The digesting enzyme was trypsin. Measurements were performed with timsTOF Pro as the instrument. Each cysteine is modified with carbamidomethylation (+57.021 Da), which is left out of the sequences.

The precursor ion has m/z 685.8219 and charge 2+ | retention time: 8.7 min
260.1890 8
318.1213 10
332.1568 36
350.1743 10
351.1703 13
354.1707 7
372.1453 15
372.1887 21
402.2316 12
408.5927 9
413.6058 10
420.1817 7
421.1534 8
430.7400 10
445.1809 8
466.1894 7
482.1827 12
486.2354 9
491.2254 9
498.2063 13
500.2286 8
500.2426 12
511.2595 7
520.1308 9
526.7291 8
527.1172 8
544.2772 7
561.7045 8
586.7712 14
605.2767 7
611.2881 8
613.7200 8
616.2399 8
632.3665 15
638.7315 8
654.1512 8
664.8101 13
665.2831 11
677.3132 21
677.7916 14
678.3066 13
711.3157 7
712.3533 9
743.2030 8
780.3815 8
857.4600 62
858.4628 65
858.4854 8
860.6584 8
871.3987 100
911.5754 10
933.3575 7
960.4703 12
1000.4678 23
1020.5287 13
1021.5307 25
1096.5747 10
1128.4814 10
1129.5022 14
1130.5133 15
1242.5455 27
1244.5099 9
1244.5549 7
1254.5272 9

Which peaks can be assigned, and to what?
498.2063	y3 +YCR
611.2881	y4 +L
871.3987	y6 +PY
500.2286	y7^2+ +Q
1128.4814	y8 +E
1242.5455	y9 +N
372.1887	b3 +KNE
500.2426	b4 +Q
318.1213	y2-17
354.1707	b3-18
677.3132	parent-17^2+
372.1453	int NEQ

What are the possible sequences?
KNEQPYLYCR
Certainty: 0.99
Other candidates: n/a

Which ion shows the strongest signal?
The ion at m/z 871.3987 is y6, corresponding to the last 6 residues (PYLYCR), charge 1+.

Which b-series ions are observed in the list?
b3 and b4.

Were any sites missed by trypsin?
1 left uncut: after K1.